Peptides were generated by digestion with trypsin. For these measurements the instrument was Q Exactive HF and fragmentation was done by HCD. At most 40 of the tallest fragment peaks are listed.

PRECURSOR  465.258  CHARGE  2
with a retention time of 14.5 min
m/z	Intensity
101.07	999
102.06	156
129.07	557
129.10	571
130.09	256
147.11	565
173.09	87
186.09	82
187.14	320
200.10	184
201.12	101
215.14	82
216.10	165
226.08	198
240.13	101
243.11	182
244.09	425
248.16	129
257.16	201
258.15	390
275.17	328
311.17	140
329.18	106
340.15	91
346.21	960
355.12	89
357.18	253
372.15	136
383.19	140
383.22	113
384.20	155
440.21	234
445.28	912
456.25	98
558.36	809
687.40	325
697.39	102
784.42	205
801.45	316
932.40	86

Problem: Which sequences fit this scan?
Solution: GANELVAQK
Probability correct: 99%

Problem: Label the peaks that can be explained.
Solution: a2 = 101.07, y3 = 346.21, y4 = 445.28, y5 = 558.36, y1-H2O = 129.10, y1 = 147.11, b2 = 129.07, int(NE) = 244.09, y2-NH3 = 258.15, y2 = 275.17, y6 = 687.40, y7 = 801.45, y1-NH3 = 130.09, int(NEL) = 357.18, y7-NH3 = 784.42, y2-H2O = 257.16, b3-NH3 = 226.08, int(AQ) = 200.10, b3 = 243.11, int(NE-CO) = 216.10, immonium E = 102.06, b4 = 372.15, y3-NH3 = 329.18, prec-H2O^2 = 456.25, b4-NH3 = 355.12, int(AN) = 186.09